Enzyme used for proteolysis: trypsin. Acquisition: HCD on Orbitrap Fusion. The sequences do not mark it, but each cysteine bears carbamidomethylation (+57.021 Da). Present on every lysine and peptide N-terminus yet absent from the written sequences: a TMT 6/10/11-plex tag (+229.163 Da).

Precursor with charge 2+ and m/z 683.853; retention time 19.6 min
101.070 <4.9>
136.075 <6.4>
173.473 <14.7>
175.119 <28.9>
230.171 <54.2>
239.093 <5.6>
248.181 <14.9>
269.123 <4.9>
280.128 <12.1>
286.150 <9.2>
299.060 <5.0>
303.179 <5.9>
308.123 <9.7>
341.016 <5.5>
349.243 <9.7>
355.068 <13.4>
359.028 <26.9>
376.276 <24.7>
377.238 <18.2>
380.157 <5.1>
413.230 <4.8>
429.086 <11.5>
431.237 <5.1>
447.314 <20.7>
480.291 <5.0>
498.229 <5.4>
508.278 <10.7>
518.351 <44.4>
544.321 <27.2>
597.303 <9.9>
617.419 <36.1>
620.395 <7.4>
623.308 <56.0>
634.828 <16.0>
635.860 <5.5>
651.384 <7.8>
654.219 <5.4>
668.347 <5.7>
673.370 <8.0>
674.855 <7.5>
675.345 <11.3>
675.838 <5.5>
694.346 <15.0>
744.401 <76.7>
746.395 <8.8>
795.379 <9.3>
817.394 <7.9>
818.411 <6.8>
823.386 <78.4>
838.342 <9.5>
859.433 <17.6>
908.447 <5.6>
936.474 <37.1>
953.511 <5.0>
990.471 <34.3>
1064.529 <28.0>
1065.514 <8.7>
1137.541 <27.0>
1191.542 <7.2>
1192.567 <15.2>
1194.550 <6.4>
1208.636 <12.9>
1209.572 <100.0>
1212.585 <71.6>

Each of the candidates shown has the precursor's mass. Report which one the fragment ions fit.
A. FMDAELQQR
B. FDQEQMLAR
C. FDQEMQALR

A, FMDAELQQR. Matches (b and y ions) = 15 for A, 4 for B and 4 for C.

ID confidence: secure, 99%
Peak labels:
mz,ion
175.12,y1
303.18,y2
431.24,y3
544.32,y4
673.37,y5
744.40,y6
859.43,y7
990.47,y8
377.24,b1
508.28,b2
623.31,b3
694.35,b4
823.39,b5
936.47,b6
1064.53,b7
286.15,y2-NH3
413.23,y3-H2O
349.24,a1
480.29,a2
674.86,p-H2O++
675.35,p-NH3++
101.07,Q immonium
230.17,whole tag